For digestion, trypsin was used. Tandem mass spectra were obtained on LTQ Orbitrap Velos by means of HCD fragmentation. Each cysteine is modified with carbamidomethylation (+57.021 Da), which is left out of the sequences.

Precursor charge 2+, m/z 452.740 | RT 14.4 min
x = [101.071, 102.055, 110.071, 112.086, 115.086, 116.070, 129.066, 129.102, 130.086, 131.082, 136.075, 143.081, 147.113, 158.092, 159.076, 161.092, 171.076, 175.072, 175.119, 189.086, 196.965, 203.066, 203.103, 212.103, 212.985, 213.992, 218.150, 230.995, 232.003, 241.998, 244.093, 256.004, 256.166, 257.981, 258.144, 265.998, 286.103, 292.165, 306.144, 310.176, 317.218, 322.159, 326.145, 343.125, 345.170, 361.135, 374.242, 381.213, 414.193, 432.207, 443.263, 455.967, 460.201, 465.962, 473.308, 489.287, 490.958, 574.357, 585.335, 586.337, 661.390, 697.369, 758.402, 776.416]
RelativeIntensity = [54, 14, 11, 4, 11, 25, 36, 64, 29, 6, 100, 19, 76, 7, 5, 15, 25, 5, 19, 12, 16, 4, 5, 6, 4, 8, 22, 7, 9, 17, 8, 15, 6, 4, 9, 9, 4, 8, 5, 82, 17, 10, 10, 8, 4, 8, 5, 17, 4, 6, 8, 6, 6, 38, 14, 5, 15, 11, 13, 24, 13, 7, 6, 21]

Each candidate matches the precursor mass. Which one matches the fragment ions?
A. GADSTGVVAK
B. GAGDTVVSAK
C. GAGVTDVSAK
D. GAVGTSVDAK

GADSTGVVAK, choice A.

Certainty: very high
Annotation:
a2: 101.071
b2: 129.066
y1-18: 129.102
y1-17: 130.086
y1: 147.113
y2: 218.150
b3: 244.093
internal-GVV: 256.166
internal-TGV: 258.144
y3: 317.218
internal-DSTG: 361.135
y5: 473.308
y6: 574.357
y7: 661.390
y8-18: 758.402
y8: 776.416